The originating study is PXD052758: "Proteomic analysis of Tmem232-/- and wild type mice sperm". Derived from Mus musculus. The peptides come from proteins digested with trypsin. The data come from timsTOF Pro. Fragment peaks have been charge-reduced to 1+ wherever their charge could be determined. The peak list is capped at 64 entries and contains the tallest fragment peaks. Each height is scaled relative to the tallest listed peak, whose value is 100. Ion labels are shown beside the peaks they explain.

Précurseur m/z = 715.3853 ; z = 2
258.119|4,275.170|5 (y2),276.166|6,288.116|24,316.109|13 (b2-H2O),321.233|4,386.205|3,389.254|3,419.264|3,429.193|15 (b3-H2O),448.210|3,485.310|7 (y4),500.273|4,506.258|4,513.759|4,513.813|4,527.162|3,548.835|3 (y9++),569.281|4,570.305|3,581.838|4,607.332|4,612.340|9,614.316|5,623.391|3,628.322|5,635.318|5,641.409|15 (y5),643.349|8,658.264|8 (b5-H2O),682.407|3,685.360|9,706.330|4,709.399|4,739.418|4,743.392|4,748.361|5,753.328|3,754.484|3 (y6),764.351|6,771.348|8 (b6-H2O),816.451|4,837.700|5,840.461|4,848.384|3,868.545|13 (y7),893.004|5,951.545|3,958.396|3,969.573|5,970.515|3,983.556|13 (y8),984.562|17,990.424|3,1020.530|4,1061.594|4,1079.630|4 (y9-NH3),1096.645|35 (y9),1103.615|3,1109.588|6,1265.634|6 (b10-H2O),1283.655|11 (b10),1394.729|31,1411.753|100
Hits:
#1 WM(ox)LDNLRPIQK (confidence 0.98)
PTMs: oxidation on M2 | Calculated monoisotopic mass: 1428.7548 Da | Precursor error: +0.9 ppm | Bonds covered: 8 of 10 | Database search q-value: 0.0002 | Protein's organism: Mus musculus | Stretches of unproven order: W1-M2, P8-I9